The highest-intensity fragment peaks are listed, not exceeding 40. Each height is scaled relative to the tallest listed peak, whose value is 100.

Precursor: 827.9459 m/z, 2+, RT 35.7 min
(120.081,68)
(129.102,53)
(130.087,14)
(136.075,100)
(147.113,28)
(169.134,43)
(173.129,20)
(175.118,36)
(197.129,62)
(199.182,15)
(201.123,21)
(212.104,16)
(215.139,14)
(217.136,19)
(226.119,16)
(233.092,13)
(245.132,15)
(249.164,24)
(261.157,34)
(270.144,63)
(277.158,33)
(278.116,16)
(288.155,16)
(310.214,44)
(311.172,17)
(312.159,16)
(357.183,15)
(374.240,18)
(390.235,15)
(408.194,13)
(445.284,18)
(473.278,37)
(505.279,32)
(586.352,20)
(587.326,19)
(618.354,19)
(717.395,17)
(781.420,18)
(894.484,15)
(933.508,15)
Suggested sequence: SSIYNPVIYIMLNK (confidence 99%)
Molecular formula: C77H123N17O21S
Mass error: -1.7 ppm
Cleavages seen: 7 of 13
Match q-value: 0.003
Taxon: Mus musculus
Measured neutral mass: 1653.877 Da
Ion assignments: 147.113 [y1], 261.157 [y2], 374.240 [y3], 505.279 [y4], 618.354 [y5], 781.420 [y6], 288.155 [b3], 129.102 [y1-H2O], 130.087 [y1-NH3], 270.144 [b3-H2O], 310.214 [int(PVI)], 311.172 [int(NPV)], 390.235 [int(IYI)], 408.194 [int(YIM)], 473.278 [int(PVIY)], 717.395 [int(PVIYIM)], 136.075 [immonium Y]

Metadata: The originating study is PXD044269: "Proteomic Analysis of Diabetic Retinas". Material from Mus musculus was analysed. The study asks how diabetes changes the retinal proteome and O-glycoproteome in mice. Retinas from streptozotocin-induced diabetic and vehicle-treated control mice were taken 12 weeks after injection and analysed by global GeLC-MS/MS proteomics, with a separate O-glycan enriched workflow. Sample conditions: strain: C57BL/6J; material: retina; extract: global proteome (no glycan enrichment). The digesting enzyme was trypsin. Fragment spectra were generated by HCD and measured on LTQ Orbitrap Velos.